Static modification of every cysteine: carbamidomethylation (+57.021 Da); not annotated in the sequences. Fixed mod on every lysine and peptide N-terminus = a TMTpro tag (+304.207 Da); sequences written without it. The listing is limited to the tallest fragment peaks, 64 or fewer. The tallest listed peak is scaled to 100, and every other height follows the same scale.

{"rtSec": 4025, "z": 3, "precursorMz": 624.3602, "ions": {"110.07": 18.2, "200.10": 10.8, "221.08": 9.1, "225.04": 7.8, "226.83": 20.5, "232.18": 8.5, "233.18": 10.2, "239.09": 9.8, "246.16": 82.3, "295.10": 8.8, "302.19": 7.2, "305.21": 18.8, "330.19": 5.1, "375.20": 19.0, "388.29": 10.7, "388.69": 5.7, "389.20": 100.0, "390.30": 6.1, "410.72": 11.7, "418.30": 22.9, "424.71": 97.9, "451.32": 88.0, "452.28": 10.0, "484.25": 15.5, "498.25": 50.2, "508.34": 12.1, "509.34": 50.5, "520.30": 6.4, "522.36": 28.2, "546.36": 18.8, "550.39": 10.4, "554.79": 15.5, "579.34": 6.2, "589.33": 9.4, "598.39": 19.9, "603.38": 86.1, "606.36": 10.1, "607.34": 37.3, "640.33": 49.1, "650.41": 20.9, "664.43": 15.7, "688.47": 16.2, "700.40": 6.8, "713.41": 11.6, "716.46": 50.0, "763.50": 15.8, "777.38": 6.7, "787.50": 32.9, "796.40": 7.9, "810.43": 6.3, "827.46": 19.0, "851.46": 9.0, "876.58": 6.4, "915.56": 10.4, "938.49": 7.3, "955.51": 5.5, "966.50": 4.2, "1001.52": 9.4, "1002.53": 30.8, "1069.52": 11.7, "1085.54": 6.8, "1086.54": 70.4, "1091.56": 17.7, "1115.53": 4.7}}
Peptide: GYDHAFLLQAK
Probability: 99%
Modifications: only the fixed ones
Elemental formula: C75[13C]14H137N17[15N]4O22
Monoisotopic mass: 1870.0598 Da
Error: -0.6 ppm
Explained intensity: 36%
Backbone bonds with an ion: 8 of 10
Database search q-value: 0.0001
Residues whose order the peaks leave open: G1-D3
Annotated peaks:
y1 +K: 451.32
y2 +A: 522.36
y3 +Q: 650.41
y4 +L: 763.50
y5 +L: 876.58
b3 +GYD: 640.33
b4 +H: 777.38
b4++: 389.20
b5++ +A: 424.71
b6++ +F: 498.25
b7++ +L: 554.79
imm(H): 110.07
intact tag: 305.21

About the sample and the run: Protein cleavage by trypsin. The experiment used Orbitrap Fusion Lumos as its mass spectrometer.